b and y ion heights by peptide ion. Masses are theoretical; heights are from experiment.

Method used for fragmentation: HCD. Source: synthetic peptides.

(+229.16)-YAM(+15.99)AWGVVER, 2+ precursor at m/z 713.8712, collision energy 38
175.119 (100) "y1"
304.162 (11) "y2"
373.203 (1) "y6++"
393.234 (53) "b1"
403.230 (8) "y3"
464.271 (36) "b2"
502.298 (4) "y4"
559.320 (15) "y5"
611.306 (8) "b3"
745.399 (15) "y6"
816.436 (24) "y7"
868.422 (4) "b5"
925.444 (9) "b6"
1024.512 (6) "b7"
1034.509 (2) "y9"

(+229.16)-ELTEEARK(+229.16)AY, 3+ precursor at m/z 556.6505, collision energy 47
182.081 (14) "y1"
253.118 (3) "y2"
359.213 (100) "b1"
383.742 (2) "y4++"
419.261 (30) "y5++"
472.297 (67) "b2"
483.782 (6) "y6++"
529.788 (8) "b7++"
573.345 (57) "b3"
598.827 (5) "y8++"
610.376 (36) "y3"
655.369 (8) "y9++"
702.387 (63) "b4"
766.477 (3) "y4"
831.430 (38) "b5"
837.514 (2) "y5"
902.467 (14) "b6"
966.557 (3) "y6"
1058.568 (8) "b7"
1095.600 (3) "y7"
1196.647 (6) "y8"

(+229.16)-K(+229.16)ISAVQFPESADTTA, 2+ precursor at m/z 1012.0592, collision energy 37
191.103 (16) "y2"
587.428 (71) "b1"
616.892 (79) "b7++"
665.418 (5) "b8++"
700.512 (34) "b2"
729.940 (21) "b9++"
773.456 (5) "b10++"
787.544 (39) "b3"
791.342 (8) "y8"
858.581 (79) "b4"
866.488 (5) "b12++"
957.650 (76) "b5"
1085.708 (100) "b6"
1232.777 (26) "b7"

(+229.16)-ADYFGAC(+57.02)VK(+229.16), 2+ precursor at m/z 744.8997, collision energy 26
301.207 (18) "b1"
376.276 (35) "y1"
416.234 (100) "b2"
475.344 (11) "y2"
579.298 (27) "b3"
635.375 (18) "y3"
706.412 (9) "y4"
726.366 (30) "b4"
763.433 (39) "y5"
854.425 (16) "b6"
910.502 (26) "y6"
1014.455 (12) "b7"
1073.565 (66) "y7"
1113.524 (17) "b8"
1188.592 (19) "y8"

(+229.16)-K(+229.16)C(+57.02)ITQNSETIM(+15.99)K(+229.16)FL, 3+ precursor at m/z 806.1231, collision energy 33
132.102 (3) "y1"
279.170 (3) "y2"
294.218 (6) "b1++"
374.233 (15) "b2++"
430.775 (34) "b3++"
448.777 (4) "y5++"
481.299 (36) "b4++"
545.328 (58) "b5++"
587.428 (16) "b1"
602.350 (71) "b6++"
636.428 (36) "y3"
645.866 (52) "b7++"
710.387 (100) "b8++"
760.911 (90) "b9++"
783.464 (29) "y4"
817.453 (33) "b10++"
860.543 (11) "b3"
890.971 (8) "b11++"
896.548 (10) "y5"
961.591 (11) "b4"
997.595 (14) "y6"
1089.649 (12) "b5"
1126.638 (6) "y7"
1203.692 (6) "b6"
1327.713 (5) "y9"
1419.767 (5) "b8"

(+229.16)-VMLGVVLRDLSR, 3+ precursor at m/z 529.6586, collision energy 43
175.119 (65) "y1"
262.151 (8) "y2"
323.685 (3) "y5++"
329.239 (38) "b1"
375.235 (66) "y3"
380.227 (4) "y6++"
429.761 (4) "y7++"
460.279 (41) "b2"
479.296 (1) "y8++"
490.262 (26) "y4"
507.806 (7) "y9++"
549.357 (7) "b8++"
564.348 (9) "y10++"
573.363 (18) "b3"
606.870 (32) "b9++"
629.869 (24) "y11++"
630.385 (100) "b4"
646.363 (1) "y5"
663.412 (3) "b10++"
706.928 (11) "b11++"
729.453 (41) "b5"
759.447 (1) "y6"
828.521 (12) "b6"
858.516 (4) "y7"
941.606 (2) "b7"
1014.605 (2) "y9"
1127.690 (1) "y10"

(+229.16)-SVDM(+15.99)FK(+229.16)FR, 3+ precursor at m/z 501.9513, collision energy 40
175.119 (48) "y1"
317.202 (20) "b1"
322.187 (7) "y2"
340.226 (6) "y3++"
413.760 (13) "y4++"
416.271 (17) "b2"
487.278 (9) "y5++"
531.298 (100) "b3"
591.833 (4) "b6++"
665.367 (1) "b7++"
678.333 (3) "b4"

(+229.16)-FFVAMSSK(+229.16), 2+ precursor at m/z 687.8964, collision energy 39
376.276 (25) "y1"
377.239 (100) "b1"
463.308 (24) "y2"
524.307 (92) "b2"
550.340 (37) "y3"
623.375 (55) "b3"
681.380 (27) "y4"
694.413 (50) "b4"
752.417 (41) "y5"
825.453 (14) "b5"
851.486 (17) "y6"
912.485 (6) "b6"
998.554 (16) "y7"

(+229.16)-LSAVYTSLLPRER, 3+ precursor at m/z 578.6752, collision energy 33
175.119 (78) "y1"
279.161 (28) "y4++"
304.162 (7) "y2"
335.703 (15) "y5++"
343.254 (20) "b1"
392.245 (11) "y6++"
430.286 (9) "b2"
435.761 (15) "y7++"
486.285 (11) "y8++"
501.323 (33) "b3"
557.315 (72) "y4"
567.817 (17) "y9++"
600.392 (100) "b4"
617.351 (7) "y10++"
652.870 (9) "y11++"
670.399 (15) "y5"
696.386 (37) "y12++"
715.932 (9) "b11++"
763.455 (26) "b5"
780.453 (39) "b12++"
783.484 (7) "y6"
864.503 (7) "b6"
870.516 (9) "y7"
951.535 (15) "b7"
971.563 (4) "y8"
1064.619 (7) "b8"
1177.703 (2) "b9"

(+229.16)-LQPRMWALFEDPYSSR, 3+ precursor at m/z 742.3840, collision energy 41
175.119 (20) "y1"
262.151 (3) "y2"
343.254 (16) "b1"
349.183 (3) "y3"
362.737 (6) "b4++"
471.313 (21) "b2"
512.246 (2) "y4"
521.297 (3) "b6++"
556.815 (7) "b7++"
609.299 (100) "y5"
613.357 (12) "b8++"
686.892 (6) "b9++"
724.326 (2) "y6"
751.413 (6) "b10++"
808.926 (22) "b11++"
853.369 (2) "y7"
857.453 (1) "b12++"
1000.437 (4) "y8"
1041.587 (1) "b6"
1112.624 (2) "b7"
1113.521 (2) "y9"
1184.558 (2) "y10"
1225.708 (1) "b8"
1370.638 (2) "y11"

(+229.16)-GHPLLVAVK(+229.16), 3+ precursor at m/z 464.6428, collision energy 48
212.629 (7) "b2++"
261.155 (6) "b3++"
287.192 (23) "b1"
317.697 (3) "b4++"
376.276 (21) "y1"
424.251 (100) "b2"
475.344 (10) "y2"
521.303 (3) "b3"
546.381 (11) "y3"
634.387 (3) "b4"
645.450 (3) "y4"

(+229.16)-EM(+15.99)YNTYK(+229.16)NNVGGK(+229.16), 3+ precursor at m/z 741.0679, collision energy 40
359.213 (66) "b1"
376.276 (19) "y1"
433.297 (26) "y2"
490.319 (100) "y3"
506.248 (6) "b2"
587.869 (10) "y7++"
589.387 (35) "y4"
669.401 (27) "y8++"
702.865 (1) "b7++"
703.430 (38) "y5"
719.925 (7) "y9++"
776.946 (8) "y10++"
783.354 (4) "b4"
816.908 (4) "b9++"
817.473 (34) "y6"
858.478 (12) "y11++"
884.402 (3) "b5"
1047.465 (2) "b6"
1174.731 (6) "y7"
1337.794 (5) "y8"
1845.921 (9) "b12"

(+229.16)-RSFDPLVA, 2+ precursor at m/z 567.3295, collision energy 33
189.123 (7) "y2"
368.203 (100) "b4++"
399.260 (8) "y4"
416.729 (10) "b5++"
473.271 (39) "b6++"
522.806 (32) "b7++"
735.399 (19) "b4"
832.451 (1) "b5"
945.536 (9) "b6"

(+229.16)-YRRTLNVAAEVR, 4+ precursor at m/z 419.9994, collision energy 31
175.119 (23) "y1"
235.817 (4) "b3+++"
237.637 (3) "y4++"
269.499 (4) "b4+++"
273.156 (2) "y5++"
274.187 (91) "y2"
307.194 (2) "b5+++"
345.208 (64) "b6+++"
353.222 (2) "b3++"
378.231 (29) "b7+++"
401.910 (52) "b8+++"
403.230 (30) "y3"
425.589 (22) "b9+++"
460.287 (3) "b5++"
468.603 (50) "b10+++"
474.267 (100) "y4"
486.777 (2) "y9++"
501.626 (2) "b11+++"
517.309 (47) "b6++"
545.304 (54) "y5"
566.843 (22) "b7++"
602.362 (17) "b8++"
637.880 (24) "b9++"
644.373 (6) "y6"
702.401 (18) "b10++"
758.416 (2) "y7"
871.500 (2) "y8"